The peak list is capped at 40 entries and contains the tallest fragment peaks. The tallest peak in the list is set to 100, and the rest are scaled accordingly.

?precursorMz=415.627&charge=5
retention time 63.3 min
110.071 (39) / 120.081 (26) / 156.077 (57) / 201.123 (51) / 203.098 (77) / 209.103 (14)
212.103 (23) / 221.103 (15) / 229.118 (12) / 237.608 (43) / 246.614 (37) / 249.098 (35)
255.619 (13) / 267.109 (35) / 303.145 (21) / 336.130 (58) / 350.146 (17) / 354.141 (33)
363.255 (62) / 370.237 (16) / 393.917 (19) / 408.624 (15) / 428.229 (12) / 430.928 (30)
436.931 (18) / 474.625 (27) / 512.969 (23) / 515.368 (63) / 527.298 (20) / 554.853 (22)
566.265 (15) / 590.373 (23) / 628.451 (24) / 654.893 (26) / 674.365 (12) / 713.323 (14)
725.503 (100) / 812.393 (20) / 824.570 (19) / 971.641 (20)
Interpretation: EHSPSDLEAHFVPLVKRL
Est. probability: 0.99
Mods: none
Chemical formula: C94H148N26O27
Calculated mass: 2073.1007 Da
Bond coverage: 12 of 17
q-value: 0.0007
Protein: Serine/threonine-protein phosphatase 2A 65 kDa regulatory subunit A alpha isoform (PPP2R1A, P30153)
Residues: 118-135
Observed mass: 2073.099 Da
Residues the ladder does not order: E1-H2, P4-S5, V15-L18
Annotated peaks: 110.071 -> H immonium, 120.081 -> F immonium, 201.123 -> int DL-CO, 209.103 -> int AH, 229.118 -> int DL, 249.098 -> b2-H2O, 267.109 -> b2, 336.130 -> b3-H2O, 354.141 -> b3, 363.255 -> y6 2+, 370.237 -> y9 3+, 393.917 -> y10 3+, 436.931 -> y11 3+, 474.625 -> y12 3+, 512.969 -> y13 3+, 515.368 -> y4, 554.853 -> y9 2+, 590.373 -> y10 2+, 628.451 -> y5, 654.893 -> y11 2+, 725.503 -> y6, 824.570 -> y7, 971.641 -> y8

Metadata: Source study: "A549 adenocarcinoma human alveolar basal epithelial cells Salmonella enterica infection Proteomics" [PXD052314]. Species in the dataset: Escherichia coli and Homo sapiens. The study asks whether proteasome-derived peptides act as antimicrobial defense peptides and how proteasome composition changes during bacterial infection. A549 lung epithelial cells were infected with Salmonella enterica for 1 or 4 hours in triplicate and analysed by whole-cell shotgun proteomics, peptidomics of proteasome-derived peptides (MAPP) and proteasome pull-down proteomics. Sample conditions: strain: A549; material: cells. Digestion: none; peptides measured without protease treatment. Mass spectrometer: Orbitrap Exploris 480. Fragmentation method: HCD.